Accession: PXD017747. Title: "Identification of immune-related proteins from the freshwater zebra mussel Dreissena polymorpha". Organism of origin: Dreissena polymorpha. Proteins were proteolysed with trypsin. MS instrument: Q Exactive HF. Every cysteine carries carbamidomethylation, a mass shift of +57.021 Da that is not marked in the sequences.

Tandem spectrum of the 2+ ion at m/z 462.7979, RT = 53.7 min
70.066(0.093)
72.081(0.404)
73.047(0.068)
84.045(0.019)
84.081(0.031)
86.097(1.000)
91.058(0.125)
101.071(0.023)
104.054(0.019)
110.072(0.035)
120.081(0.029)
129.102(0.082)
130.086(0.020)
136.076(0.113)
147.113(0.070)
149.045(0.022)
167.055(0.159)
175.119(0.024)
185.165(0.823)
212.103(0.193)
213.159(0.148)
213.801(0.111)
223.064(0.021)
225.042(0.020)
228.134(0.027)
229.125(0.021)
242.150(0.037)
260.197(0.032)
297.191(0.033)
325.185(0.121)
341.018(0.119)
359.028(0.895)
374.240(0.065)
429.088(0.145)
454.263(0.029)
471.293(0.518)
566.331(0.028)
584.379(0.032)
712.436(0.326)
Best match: LVGALPNIK (prob. 99%)
Modifications: none; Elemental formula: C43H77N11O11; Calculated monoisotopic mass: 923.5804 Da; Explained intensity: 67%; Protein match: Glutathione S-transferase (DPMN_004073, A0A9D4MPN1); Position in protein: 191-199; Species: Dreissena polymorpha
Peak assignments: 147.113 y1, 260.197 y2, 374.240 y3, 471.293 y4, 584.379 y5, 712.436 y7, 213.159 b2, 129.102 y1-H2O, 130.086 y1-NH3, 454.263 y4-NH3, 185.165 a2, 212.103 int(PN), 228.134 int(NI), 242.150 int(GAL), 325.185 int(LPN), 70.066 immonium P, 72.081 immonium V, 84.081 immonium K-NH3, 86.097 immonium L/I